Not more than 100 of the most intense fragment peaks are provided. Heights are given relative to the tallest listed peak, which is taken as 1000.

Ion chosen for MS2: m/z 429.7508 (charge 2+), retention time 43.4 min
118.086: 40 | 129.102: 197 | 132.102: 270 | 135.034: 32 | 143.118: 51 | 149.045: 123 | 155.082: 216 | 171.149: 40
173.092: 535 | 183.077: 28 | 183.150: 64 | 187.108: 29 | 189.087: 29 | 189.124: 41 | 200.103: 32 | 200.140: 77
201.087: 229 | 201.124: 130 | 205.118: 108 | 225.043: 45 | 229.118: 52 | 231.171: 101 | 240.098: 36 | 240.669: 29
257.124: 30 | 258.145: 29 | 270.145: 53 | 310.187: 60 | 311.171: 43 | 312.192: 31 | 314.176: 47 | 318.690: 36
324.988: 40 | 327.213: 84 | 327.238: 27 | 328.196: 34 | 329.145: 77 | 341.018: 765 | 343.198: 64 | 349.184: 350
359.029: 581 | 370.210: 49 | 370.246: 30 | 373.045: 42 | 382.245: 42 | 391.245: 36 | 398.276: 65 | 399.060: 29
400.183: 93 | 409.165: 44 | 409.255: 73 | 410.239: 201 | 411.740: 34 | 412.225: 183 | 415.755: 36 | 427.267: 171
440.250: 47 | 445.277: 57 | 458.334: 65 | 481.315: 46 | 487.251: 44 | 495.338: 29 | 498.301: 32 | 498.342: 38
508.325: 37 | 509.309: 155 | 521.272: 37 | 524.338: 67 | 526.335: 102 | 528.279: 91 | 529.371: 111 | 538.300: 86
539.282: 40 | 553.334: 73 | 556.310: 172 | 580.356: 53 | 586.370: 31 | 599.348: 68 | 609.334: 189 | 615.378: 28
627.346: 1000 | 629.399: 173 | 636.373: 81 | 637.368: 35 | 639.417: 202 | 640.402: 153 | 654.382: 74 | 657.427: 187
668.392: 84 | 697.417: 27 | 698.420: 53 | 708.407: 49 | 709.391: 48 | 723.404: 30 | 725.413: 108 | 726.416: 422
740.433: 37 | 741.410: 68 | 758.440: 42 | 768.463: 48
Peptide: KDVPITSV (probable, 90%)
Chemical formula: C38H67N9O13; Calculated monoisotopic mass: 857.4858 Da; Cleavages seen: 5 of 7; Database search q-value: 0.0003; Observed mass: 857.487 Da
Fragment annotation: y1 (118.086) | y2-H2O (187.108) | y2 (205.118) | b6-H2O²⁺ (318.690) | b3 (343.198) | b4 (440.250) | b5 (553.334) | b6-H2O (636.373) | b6 (654.382) | b7-H2O (723.404) | b7 (741.410)
Apparently also in the isolation window: AEQAKVVL (2+, m/z 429.26): y1 (132.102) | b2 (201.087) | y2 (231.171) | b3 (329.145) | b4 (400.183) | y4 (458.334) | b5 (528.279) | y5 (529.371) | b6 (627.346) | y6 (657.427) | b7 (726.416)

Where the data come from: Sample origin: Homo sapiens. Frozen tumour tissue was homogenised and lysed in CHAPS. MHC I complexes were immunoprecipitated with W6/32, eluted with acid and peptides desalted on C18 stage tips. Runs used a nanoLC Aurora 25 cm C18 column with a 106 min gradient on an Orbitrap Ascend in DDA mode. The sample: material: primary tumor tissue (large intestine); clinical group: colorectal adenocarcinoma; extract: HLA class I peptides (W6/32 immunoprecipitation). Digestion protocol: none (no protease). The data come from Orbitrap Ascend.